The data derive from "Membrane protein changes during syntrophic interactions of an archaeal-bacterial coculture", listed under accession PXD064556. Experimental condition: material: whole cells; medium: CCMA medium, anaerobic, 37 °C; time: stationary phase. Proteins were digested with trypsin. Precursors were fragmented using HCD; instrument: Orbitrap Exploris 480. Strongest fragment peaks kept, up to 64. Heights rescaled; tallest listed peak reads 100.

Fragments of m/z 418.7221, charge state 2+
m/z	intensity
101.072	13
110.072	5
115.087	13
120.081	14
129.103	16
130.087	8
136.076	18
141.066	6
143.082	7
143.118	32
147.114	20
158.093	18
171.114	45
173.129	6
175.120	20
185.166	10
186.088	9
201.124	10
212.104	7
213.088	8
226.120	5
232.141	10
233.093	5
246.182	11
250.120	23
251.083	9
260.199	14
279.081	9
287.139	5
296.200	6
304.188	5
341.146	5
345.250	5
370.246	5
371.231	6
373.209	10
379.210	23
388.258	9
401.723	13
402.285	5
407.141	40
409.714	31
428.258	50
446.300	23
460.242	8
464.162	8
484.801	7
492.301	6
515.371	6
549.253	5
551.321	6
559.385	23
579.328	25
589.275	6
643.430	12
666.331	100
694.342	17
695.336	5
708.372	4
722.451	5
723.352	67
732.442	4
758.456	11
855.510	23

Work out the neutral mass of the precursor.
835.430 Da. Working: subtract the proton mass 1.00728 from the m/z, then multiply by 2.

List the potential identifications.
  QESLFGR, 0.90

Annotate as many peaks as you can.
{"parent-H2O(2+)": 409.714, "y5": 579.328, "y3": 379.210, "y1": 175.120, "y1-NH3": 158.093, "imm. F": 120.081, "a1": 101.072, "y2": 232.141, "y4": 492.301, "y6": 708.372}